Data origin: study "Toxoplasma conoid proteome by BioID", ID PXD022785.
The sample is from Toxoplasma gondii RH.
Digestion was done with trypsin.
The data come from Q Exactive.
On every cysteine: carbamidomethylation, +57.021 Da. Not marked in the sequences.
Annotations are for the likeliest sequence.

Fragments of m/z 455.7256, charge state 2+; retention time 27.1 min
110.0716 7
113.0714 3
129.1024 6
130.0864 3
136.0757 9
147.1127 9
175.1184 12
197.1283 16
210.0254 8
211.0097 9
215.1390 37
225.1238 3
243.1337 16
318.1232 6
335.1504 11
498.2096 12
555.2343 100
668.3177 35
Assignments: y1 +R at 175.1184 | y2 +C at 335.1504 | y3 +Y at 498.2096 | y4 +G at 555.2343 | y5 +I at 668.3177 | b2 +EL at 243.1337 | y2-NH3 at 318.1232 | b2-H2O at 225.1238 | a2 at 215.1390 | Y immonium at 136.0757
Best match: ELIGYCR (confidence 99%)
Modified residues: only the fixed ones
Molecular formula: C39H63N11O12S
Calculated monoisotopic mass: 909.4378 Da
Precursor mass error: -1.3 ppm
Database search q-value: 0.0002